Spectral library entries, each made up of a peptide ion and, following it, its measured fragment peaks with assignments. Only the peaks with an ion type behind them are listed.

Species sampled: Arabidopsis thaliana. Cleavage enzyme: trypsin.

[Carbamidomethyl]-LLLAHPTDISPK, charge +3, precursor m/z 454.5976
147.112 54 y1
181.108 79 internal-AH-CO
199.180 64 internal-LL-CO
209.103 198 internal-AH
226.155 96 y2-H2O
227.175 56 internal-LL
235.117 46 internal-HP
244.165 430 y2
256.202 523 a2
284.196 104 b2
314.134 64 internal-PTD
322.187 321 internal-LAH
331.197 159 y3
379.208 150 y7²⁺
397.280 63 b3
426.270 24 y4-H2O
427.218 32 internal-PTDI
435.271 97 internal-LLAH
438.732 97 y8-H2O²⁺
444.281 185 y4
447.737 359 y8²⁺
451.194 34 internal-HPTD
468.318 25 b4
483.256 115 y9²⁺
514.250 119 internal-PTDIS
530.792 25 y10-H2O²⁺
539.798 412 y10²⁺
559.308 60 y5
587.334 28 y11-H2O²⁺
596.339 238 y11²⁺
642.344 21 y6-H2O
660.355 114 y6
739.396 67 y7-H2O
757.407 999 y7
894.465 62 y8
965.501 65 y9
Certainty: 90%